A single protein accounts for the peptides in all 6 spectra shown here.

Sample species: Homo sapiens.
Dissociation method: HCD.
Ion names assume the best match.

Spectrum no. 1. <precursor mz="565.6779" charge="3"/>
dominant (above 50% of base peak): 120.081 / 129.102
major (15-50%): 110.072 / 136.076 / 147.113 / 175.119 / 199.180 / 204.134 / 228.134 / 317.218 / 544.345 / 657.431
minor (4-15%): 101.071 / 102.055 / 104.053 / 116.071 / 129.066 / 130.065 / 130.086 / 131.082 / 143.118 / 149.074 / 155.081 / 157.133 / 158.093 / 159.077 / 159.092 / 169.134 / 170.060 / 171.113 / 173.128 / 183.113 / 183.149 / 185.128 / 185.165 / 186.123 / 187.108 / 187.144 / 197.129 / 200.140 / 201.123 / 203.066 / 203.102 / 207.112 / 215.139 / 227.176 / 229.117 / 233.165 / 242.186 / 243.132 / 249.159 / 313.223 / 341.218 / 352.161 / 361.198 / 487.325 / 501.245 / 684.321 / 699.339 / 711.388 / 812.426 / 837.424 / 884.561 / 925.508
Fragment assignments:
  129.10 y1-H2O
  544.35 y6
  204.13 y2
  199.18 a2
  657.43 y7
  228.13 GGL internal
  147.11 y1
  317.22 y3
  130.09 y1-NH3
  186.12 y2-H2O
  925.51 b11
  227.18 b2
  341.22 GGLL internal
  187.11 y2-NH3
  487.33 y5
  169.13 b3-H2O^2
  884.56 y10
ID: ILKPGGGTSGGLLGGLLGK (99%)

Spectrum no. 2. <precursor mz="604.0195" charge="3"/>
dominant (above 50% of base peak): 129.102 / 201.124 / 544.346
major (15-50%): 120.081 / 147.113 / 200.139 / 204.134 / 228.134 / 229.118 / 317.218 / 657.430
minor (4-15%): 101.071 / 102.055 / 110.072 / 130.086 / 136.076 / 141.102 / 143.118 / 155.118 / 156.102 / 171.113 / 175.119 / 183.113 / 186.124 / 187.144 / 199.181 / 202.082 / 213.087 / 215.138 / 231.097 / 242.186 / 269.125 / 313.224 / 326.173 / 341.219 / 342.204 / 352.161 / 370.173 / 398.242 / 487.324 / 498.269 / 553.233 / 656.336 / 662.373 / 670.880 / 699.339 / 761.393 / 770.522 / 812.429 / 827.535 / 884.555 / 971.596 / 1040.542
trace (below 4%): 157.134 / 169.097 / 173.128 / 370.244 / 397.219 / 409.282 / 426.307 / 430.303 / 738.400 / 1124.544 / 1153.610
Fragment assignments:
  201.12 a2
  129.10 y1-H2O
  544.35 y6
  204.13 y2
  657.43 y7
  228.13 GGL internal
  229.12 b2
  317.22 y3
  147.11 y1
  341.22 GGLL internal
  130.09 y1-NH3
  242.19 LK internal
  1040.54 b12
  143.12 GL-CO internal
  670.88 y16^2
  884.56 y10
  487.32 y5
  186.12 y2-H2O
  827.54 y9
  171.11 GL internal
  269.13 PGGG internal
  370.17 PGGGT internal
  971.60 y11
  202.08 SGG internal
  342.20 b3
  662.37 b15^2
  430.30 y4
ID: DILKPGGGTSGGLLGGLLGK (99%)

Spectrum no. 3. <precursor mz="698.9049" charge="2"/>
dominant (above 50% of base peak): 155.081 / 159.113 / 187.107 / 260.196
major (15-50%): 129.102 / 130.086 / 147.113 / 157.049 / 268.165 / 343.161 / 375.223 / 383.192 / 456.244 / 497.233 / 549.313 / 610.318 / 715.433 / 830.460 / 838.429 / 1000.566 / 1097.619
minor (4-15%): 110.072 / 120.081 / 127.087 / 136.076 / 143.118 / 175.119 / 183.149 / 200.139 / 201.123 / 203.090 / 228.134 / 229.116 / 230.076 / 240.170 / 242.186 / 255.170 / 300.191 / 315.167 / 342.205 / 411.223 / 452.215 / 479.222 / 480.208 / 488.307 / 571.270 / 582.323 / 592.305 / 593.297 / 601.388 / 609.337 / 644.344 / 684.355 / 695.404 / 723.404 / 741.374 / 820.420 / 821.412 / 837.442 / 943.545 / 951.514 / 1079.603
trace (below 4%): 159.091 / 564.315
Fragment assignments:
  187.11 b2
  159.11 a2
  155.08 PG internal
  260.20 y2
  147.11 y1
  830.46 y7
  129.10 y1-H2O
  1097.62 y10
  715.43 y6
  383.19 PGLN(deam) internal
  1000.57 y9
  610.32 PGLN(deam)NI internal
  375.22 y3
  549.31 y10^2
  497.23 PGLN(deam)N internal
  268.17 IPG internal
  130.09 y1-NH3
  343.16 LN(deam)N internal
  456.24 LN(deam)NI internal
  230.08 N(deam)N internal
  488.31 y4
  127.09 PG-CO internal
  943.55 y8
  300.19 b3
  601.39 y5
  228.13 NI internal
  242.19 y2-H2O
  200.14 NI-CO internal
  342.21 IID internal
  229.12 LN(deam) internal
  201.12 LN(deam)-CO internal
  1079.60 y10-H2O
ID: SVIPGLN(deam)NIIDIK (95%)

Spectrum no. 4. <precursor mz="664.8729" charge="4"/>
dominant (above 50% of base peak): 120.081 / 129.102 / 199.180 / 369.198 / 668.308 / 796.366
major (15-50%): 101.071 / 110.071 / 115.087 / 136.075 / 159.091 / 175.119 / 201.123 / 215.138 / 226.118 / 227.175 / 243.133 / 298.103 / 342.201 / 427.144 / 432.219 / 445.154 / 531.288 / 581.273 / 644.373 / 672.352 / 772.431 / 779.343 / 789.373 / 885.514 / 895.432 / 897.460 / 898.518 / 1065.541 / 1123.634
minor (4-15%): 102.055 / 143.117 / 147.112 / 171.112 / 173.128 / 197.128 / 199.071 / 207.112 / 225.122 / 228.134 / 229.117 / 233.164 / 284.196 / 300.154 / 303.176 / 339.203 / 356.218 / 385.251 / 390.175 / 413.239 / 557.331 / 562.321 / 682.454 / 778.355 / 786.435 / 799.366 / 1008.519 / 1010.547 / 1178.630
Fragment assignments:
  199.18 a2
  668.31 y6
  796.37 y7
  369.20 y3
  581.27 y5
  895.43 y8
  227.18 b2
  175.12 y1
  1065.54 y10
  342.20 b3
  226.12 PQ internal
  898.52 b8
  243.13 LE internal
  779.34 y7-NH3
  215.14 LE-CO internal
  772.43 y21^3
  1123.63 b10
  110.07 imm(H)
  201.12 VT internal
  101.07 imm(Q)
  778.36 y7-H2O
  143.12 LG-CO internal
  228.13 VQ internal
  284.20 LGL internal
  682.45 b6
  171.11 LG internal
  339.20 PQL internal
  225.12 LE-H2O internal
  562.32 b10^2
  102.06 imm(E)
  300.15 ELG internal
  1178.63 y11
  390.18 y7-NH3^2
  413.24 LELG internal
  1008.52 y9
  229.12 ID internal
  356.22 LLE internal
  173.13 VT-CO internal
ID: IIDIKVTDPQLLELGLVQSPDGHR (99%)

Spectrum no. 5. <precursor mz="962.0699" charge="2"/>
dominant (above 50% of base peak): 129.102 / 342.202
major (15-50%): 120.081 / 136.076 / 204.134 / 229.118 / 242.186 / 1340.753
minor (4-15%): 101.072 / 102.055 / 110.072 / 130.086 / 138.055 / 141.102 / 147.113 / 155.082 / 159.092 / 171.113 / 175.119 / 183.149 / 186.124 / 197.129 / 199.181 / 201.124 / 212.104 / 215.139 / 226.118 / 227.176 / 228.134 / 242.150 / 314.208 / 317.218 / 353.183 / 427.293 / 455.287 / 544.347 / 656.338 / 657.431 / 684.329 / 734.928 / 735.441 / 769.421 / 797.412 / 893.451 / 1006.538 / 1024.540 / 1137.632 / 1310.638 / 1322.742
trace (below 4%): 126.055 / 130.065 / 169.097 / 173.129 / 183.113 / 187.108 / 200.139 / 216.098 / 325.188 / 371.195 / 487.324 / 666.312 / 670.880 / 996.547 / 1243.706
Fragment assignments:
  129.10 y1-H2O
  342.20 b3
  1340.75 y16
  229.12 b2
  204.13 y2
  147.11 y1
  544.35 y6
  317.22 y3
  201.12 a2
  314.21 a3
  734.93 y17^2
  130.09 y1-NH3
  186.12 y2-H2O
  657.43 y7
  455.29 b4
  228.13 GGL internal
  427.29 a4
  212.10 PGG internal
  1322.74 y16-H2O
  187.11 y2-NH3
  670.88 y16^2
  216.10 GGT internal
  487.32 y5
  1243.71 y15
ID: LDILKPGGGTSGGLLGGLLGK (99%)

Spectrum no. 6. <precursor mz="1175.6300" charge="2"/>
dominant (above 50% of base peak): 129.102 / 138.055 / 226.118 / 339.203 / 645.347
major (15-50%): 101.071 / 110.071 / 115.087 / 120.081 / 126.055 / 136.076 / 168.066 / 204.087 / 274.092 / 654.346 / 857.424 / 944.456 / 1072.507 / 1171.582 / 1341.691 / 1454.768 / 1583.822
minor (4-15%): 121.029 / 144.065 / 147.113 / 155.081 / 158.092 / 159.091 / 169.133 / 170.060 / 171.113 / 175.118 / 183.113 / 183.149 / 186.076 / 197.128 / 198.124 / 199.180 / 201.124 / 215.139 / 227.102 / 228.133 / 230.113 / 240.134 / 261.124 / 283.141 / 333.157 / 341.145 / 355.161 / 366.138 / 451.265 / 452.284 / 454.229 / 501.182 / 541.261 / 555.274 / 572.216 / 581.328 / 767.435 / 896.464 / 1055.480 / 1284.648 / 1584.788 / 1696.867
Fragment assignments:
  645.35 y5
  339.20 PQL internal
  1341.69 y12
  857.42 y7
  136.08 imm(Y)
  1072.51 y9
  1171.58 y10
  101.07 imm(Q)
  1454.77 y13
  944.46 y8
  1583.82 y14
  110.07 imm(H)
  654.35 b6
  581.33 PQLLE internal
  341.15 DPQ internal
  451.27 y3
  896.46 b8
  452.28 PQLL internal
  201.12 b2
  541.26 b5
  454.23 DPQL internal
  767.44 b7
  1055.48 y9-NH3
  183.11 b2-H2O
ID: VTDPQLLELGLVQSPDGHRLY (99%)

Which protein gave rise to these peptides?
BPI fold-containing family A member 1 (BPIFA1, Q9NP55).

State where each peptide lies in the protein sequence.
LDILKPGGGTSGGLLGGLLGK (74-94), DILKPGGGTSGGLLGGLLGK (75-94), ILKPGGGTSGGLLGGLLGK (76-94), SVIPGLNNIIDIK (97-109), IIDIKVTDPQLLELGLVQSPDGHR (105-128), VTDPQLLELGLVQSPDGHRLY (110-130).

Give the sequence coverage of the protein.
They cover 21% of the protein, 55 of its 256 residues.